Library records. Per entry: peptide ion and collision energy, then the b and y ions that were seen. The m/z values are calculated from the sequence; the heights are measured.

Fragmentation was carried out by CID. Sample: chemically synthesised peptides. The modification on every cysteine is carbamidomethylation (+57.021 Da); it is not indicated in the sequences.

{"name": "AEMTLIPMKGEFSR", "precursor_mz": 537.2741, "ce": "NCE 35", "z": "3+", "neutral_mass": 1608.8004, "Mz": [769.889,705.368,659.343,639.847,601.301,595.283,589.324,546.259,476.239,433.175,409.219,332.127,201.087], "intensity": [2,100,5,29,2,3,8,2,36,2,1,2,11], "ion": ["y(13)^2","y(12)^2","b(6)","y(11)^2","b(11)^2","y(5)","y(10)^2","b(5)","y(8)^2","b(4)","y(3)","b(3)","b(2)"]}

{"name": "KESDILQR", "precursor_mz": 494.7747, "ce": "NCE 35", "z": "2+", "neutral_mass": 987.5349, "Mz": [860.447,814.430,731.405,686.372,644.373,573.288,529.346,460.204,416.262,345.177,303.178,258.145,175.119], "intensity": [100,6,98,4,12,4,49,22,20,2,8,6,6], "ion": ["y(7)","b(7)","y(6)","b(6)","y(5)","b(5)","y(4)","b(4)","y(3)","b(3)","y(2)","b(2)","y(1)"]}

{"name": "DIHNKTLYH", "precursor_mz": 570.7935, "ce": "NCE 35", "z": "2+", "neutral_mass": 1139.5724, "Mz": [985.510,912.469,822.447,775.410,709.363,661.367,608.315,533.272,513.280,493.259,480.220,456.738,432.224,411.727,388.208,366.177,319.140,229.118], "intensity": [54,9,11,31,3,10,4,14,33,5,11,100,5,2,4,14,11,2], "ion": ["b(8)","y(7)","b(7)","y(6)","b(6)","y(5)","b(5)","y(4)","y(8)^2","b(8)^2","b(4)","y(7)^2","y(3)","b(7)^2","y(6)^2","b(3)","y(2)","b(2)"]}

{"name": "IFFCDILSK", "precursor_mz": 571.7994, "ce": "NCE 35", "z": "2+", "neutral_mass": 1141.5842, "Mz": [1029.507,909.454,882.439,796.370,735.371,683.286,515.257,460.313,441.723,408.228,347.229,261.160,234.145], "intensity": [7,5,100,3,15,2,8,3,16,3,4,23,6], "ion": ["y(8)","b(7)","y(7)","b(6)","y(6)","b(5)","y(8)^2","y(4)","y(7)^2","b(3)","y(3)","b(2)","y(2)"]}

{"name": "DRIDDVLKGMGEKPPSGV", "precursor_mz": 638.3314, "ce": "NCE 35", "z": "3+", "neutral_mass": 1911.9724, "Mz": [1086.561,958.466,955.521,901.445,899.480,898.454,869.943,827.426,826.427,821.429,777.901,770.404,764.887,729.375,714.342,713.383,707.374,665.327,649.860,615.273,600.326,584.340,572.295,543.784,506.775,500.246,479.737,478.264,456.245,385.219,359.193,357.195,272.135], "intensity": [5,64,12,17,5,14,4,83,6,4,6,50,6,27,33,11,13,5,10,43,100,18,14,35,12,13,3,3,39,2,4,3,2], "ion": ["y(11)","y(10)","b(8)","y(9)","y(17)^2","b(17)^2","b(16)^2","b(7)","b(15)^2","y(16)^2","b(14)^2","y(8)","y(15)^2","b(13)^2","b(6)","y(7)","y(14)^2","b(12)^2","y(13)^2","b(5)","y(12)^2","y(6)","b(10)^2","y(11)^2","b(9)^2","b(4)","y(10)^2","b(8)^2","y(5)","b(3)","y(4)","y(7)^2","b(2)"]}

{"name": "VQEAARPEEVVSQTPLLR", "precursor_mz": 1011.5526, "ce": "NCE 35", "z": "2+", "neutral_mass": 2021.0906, "Mz": [1847.986,1734.902,1524.765,1423.718,1367.753,1295.659,1270.700,1208.627,1141.658,1109.559,1012.615,962.018,924.497,913.547,897.989,881.448,867.955,833.468,814.478,811.413,797.949,762.886,752.405,727.446,712.362,684.380,655.352,635.854,604.817,599.388,555.283,505.749,499.251,498.340,428.214,401.287,357.177], "intensity": [17,5,18,12,100,6,3,20,42,11,2,4,2,12,8,41,2,76,15,6,7,6,4,6,1,2,25,2,1,7,3,2,6,11,3,1,2], "ion": ["b(17)","b(16)","b(14)","b(13)","y(12)","b(12)","y(11)","b(11)","y(10)","b(10)","y(9)","y(17)^2","b(17)^2","y(8)","y(16)^2","b(8)","b(16)^2","y(15)^2","y(7)","b(15)^2","y(14)^2","b(14)^2","b(7)","y(6)","b(13)^2","y(12)^2","b(6)","y(11)^2","b(11)^2","y(5)","b(10)^2","b(9)^2","b(5)","y(4)","b(4)","y(3)","b(3)"]}

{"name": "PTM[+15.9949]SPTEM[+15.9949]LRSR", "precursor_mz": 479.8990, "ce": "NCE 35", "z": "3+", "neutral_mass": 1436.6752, "Mz": [670.818,631.276,620.295,588.773,546.777,503.261,454.735,433.175,346.143,339.689,199.108], "intensity": [67,2,100,33,39,37,4,4,6,6,12], "ion": ["y(11)^2","b(6)","y(10)^2","b(10)^2","y(9)^2","y(8)^2","y(7)^2","b(4)","b(3)","y(5)^2","b(2)"]}

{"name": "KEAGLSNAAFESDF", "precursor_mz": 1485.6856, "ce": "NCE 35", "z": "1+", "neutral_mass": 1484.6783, "Mz": [1357.591,1320.607,1228.548,1205.580,1157.511,1118.548,1100.490,989.505,987.405,900.373,842.437,786.330,771.400,715.293,700.362,644.256,586.320,499.287,497.188], "intensity": [4,100,8,19,5,47,10,28,3,2,23,1,13,4,7,4,4,3,3], "ion": ["y(13)","b(13)","y(12)","b(12)","y(11)","b(11)","y(10)","b(10)","y(9)","y(8)","b(9)","y(7)","b(8)","y(6)","b(7)","y(5)","b(6)","b(5)","y(4)"]}

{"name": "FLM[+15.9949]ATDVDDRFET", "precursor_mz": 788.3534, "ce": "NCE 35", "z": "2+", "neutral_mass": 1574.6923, "Mz": [1327.599,1315.547,1180.530,1168.512,1097.475,1024.429,996.427,909.402,881.400,794.375,782.332,728.824,714.819,695.307,667.305,664.303,658.277,590.769,584.759,580.280,552.278,479.232,408.195,396.177,261.160], "intensity": [8,6,8,20,16,3,19,4,11,2,3,100,13,7,11,6,13,4,2,6,8,4,8,1,2], "ion": ["b(11)","y(11)","b(10)","y(10)","y(9)","b(9)","y(8)","b(8)","y(7)","b(7)","y(6)","b(12)^2","y(12)^2","b(6)","y(5)","b(11)^2","y(11)^2","b(10)^2","y(10)^2","b(5)","y(4)","b(4)","b(3)","y(3)","b(2)"]}

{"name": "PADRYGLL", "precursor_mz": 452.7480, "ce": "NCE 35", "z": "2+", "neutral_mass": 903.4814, "Mz": [807.436,773.394,736.399,660.310,621.372,603.289,465.271,440.225,404.222,387.201,330.659,302.207,284.124,245.186,220.616,169.097,132.102], "intensity": [61,94,83,48,17,12,3,18,2,100,12,8,14,12,3,14,9], "ion": ["y(7)","b(7)","y(6)","b(6)","y(5)","b(5)","y(4)","b(4)","y(7)^2","b(7)^2","b(6)^2","y(3)","b(3)","y(2)","b(4)^2","b(2)","y(1)"]}

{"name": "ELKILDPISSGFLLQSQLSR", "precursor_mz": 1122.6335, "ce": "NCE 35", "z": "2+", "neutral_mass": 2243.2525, "Mz": [1874.038,1760.954,1654.941,1647.870,1532.843,1526.883,1435.790,1413.799,1322.706,1300.715,1235.674,1148.642,1096.625,1091.621,1058.112,1009.593,1001.570,992.062,944.552,922.561,831.468,766.925,718.384,712.424,597.397,590.326,484.313], "intensity": [4,9,1,15,100,2,2,2,12,2,7,7,3,4,8,2,8,2,5,3,6,1,5,25,4,4,5], "ion": ["y(17)","y(16)","b(15)","y(15)","y(14)","b(14)","y(13)","b(13)","y(12)","b(12)","y(11)","y(10)","b(10)","y(9)","y(19)^2","b(9)","y(18)^2","b(18)^2","y(8)","b(8)","y(7)","y(14)^2","y(6)","b(6)","b(5)","y(5)","b(4)"]}

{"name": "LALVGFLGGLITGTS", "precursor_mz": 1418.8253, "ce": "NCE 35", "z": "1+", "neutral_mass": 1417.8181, "Mz": [1313.783,1305.741,1234.704,1212.735,1155.714,1121.620,1054.666,1022.552,965.530,941.582,828.498,818.462,771.476,714.455,705.378,648.356,601.371,454.302], "intensity": [97,4,12,31,49,11,93,21,5,100,45,11,9,10,4,2,5,1], "ion": ["b(14)","y(14)","y(13)","b(13)","b(12)","y(12)","b(11)","y(11)","y(10)","b(10)","b(9)","y(9)","b(8)","b(7)","y(8)","y(7)","b(6)","b(5)"]}